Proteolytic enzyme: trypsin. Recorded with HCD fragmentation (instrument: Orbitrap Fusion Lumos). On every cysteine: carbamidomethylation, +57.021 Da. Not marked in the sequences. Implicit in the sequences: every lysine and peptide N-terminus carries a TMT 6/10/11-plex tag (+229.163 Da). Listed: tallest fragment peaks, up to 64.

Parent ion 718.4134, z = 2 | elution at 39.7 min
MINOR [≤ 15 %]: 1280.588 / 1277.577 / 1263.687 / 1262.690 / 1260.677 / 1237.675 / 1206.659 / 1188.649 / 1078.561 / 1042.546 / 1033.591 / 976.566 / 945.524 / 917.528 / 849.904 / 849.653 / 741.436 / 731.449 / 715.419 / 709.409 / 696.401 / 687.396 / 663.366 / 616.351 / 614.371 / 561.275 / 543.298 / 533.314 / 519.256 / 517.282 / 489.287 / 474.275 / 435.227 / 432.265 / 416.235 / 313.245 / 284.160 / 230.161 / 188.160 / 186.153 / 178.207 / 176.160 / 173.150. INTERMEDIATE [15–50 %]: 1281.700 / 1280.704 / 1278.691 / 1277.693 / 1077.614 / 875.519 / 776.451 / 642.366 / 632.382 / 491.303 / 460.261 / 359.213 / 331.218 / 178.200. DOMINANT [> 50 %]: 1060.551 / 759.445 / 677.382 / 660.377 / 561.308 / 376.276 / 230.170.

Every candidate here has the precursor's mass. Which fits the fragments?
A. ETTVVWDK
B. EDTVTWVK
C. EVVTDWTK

(A)

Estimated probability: 99%
Fragment matches: y1+ at 376.276, b5+ at 759.445, cleaved tag at 230.170, b4+ at 660.377, y3+ at 677.382, b3+ at 561.308, b7+ at 1060.551, y4+ at 776.451, b1+ at 359.213, y2+ at 491.303, y7+ at 1077.614, b2+ at 460.261, a1+ at 331.218, a4+ at 632.382, b4-H2O+ at 642.366, y5+ at 875.519, b6+ at 945.524, b3-H2O+ at 543.298, y6+ at 976.566, a3+ at 533.314, a2+ at 432.265, p-H2O++ at 709.409, a5+ at 731.449, a6+ at 917.528, b5-H2O+ at 741.436, b7-H2O+ at 1042.546, y2-NH3+ at 474.275